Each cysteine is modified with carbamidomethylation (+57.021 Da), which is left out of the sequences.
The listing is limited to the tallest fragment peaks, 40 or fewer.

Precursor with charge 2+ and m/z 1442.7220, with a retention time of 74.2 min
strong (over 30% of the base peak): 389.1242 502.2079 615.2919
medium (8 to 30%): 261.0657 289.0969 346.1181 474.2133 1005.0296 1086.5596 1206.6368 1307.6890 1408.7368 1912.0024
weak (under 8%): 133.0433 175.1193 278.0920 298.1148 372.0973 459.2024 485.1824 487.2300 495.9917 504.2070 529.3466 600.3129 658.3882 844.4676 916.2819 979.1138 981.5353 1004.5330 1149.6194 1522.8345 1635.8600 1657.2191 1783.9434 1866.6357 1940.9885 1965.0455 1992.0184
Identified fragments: {"175.1193": "y1 +R", "529.3466": "y4 +LLQ", "658.3882": "y5 +E", "844.4676": "y6 +W", "981.5353": "y7 +H", "1149.6194": "y9 +PA", "1206.6368": "y10 +G", "1307.6890": "y11 +T", "1408.7368": "y12 +T", "1635.8600": "y14 +NL", "1004.5330": "y18++", "261.0657": "b2 +[Carbamyl]-GC", "389.1242": "b3 +Q", "502.2079": "b4 +L", "615.2919": "b5 +L", "372.0973": "b3-NH3", "485.1824": "b4-NH3", "474.2133": "a4", "289.0969": "internal-CQ", "487.2300": "internal-PGAFN", "600.3129": "internal-PGAFNL", "133.0433": "immonium C(cam)"}
Best match: [Carbamyl]-GCQLLVYPGAFNLTTGPAHWELLQR - fairly high
Theoretical neutral mass: 2883.4490 Da
Precursor mass error: -6.8 ppm
Cleavages seen: 15 of 24
Order not shown by the fragments: G1-C2, V6-Y7, P8-F11, N12-L13, P17-A18, L22-Q24

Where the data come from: Organism(s): Homo sapiens. Sample conditions: clinical group: histologically normal; time: adult; material: CD4+ T cells; extract: basic reversed-phase peptide fractionation; method: basic reversed-phase fractionation, LTQ Orbitrap Elite; fraction: 02. Proteins were digested with trypsin. Tandem mass spectra were obtained by HCD.